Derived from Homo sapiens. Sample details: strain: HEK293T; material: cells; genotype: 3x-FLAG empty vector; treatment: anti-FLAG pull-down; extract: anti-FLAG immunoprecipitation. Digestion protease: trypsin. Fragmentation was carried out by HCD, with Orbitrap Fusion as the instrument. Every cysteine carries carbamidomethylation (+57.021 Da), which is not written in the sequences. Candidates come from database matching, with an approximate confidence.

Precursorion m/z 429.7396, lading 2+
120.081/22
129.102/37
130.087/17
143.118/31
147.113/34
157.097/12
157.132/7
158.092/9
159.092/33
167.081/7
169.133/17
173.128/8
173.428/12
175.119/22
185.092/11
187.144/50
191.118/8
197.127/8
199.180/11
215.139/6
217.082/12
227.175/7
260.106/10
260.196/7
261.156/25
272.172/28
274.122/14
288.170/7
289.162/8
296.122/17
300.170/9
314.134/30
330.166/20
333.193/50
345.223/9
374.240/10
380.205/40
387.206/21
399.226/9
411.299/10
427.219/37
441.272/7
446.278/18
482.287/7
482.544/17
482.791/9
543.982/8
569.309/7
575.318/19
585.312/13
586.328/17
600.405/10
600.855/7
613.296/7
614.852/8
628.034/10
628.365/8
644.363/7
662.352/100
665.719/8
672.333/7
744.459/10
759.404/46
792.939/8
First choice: VPSELWK
Probability: 0.99
Mods: none
Molecular formula: C41H63N9O11
Calculated monoisotopic mass: 857.4647 Da
Precursor mass error: -0.1 ppm
Intensity explained: 48%
Backbone bonds with an ion: 6 of 6
From protein: Transcription initiation factor TFIID subunit 2 (TAF2, Q6P1X5)
Organism: Homo sapiens
Stretches of unproven order: none
Marked peaks: 129.102 (y1-18); 130.087 (y1-17); 147.113 (y1); 159.092 (immonium W); 169.133 (a2); 197.127 (b2); 296.122 (int PSE-18); 314.134 (int PSE); 330.166 (int SEL); 333.193 (y2); 380.205 (y6^2); 427.219 (int PSEL); 446.278 (y3); 575.318 (y4); 613.296 (int PSELW); 662.352 (y5); 759.404 (y6)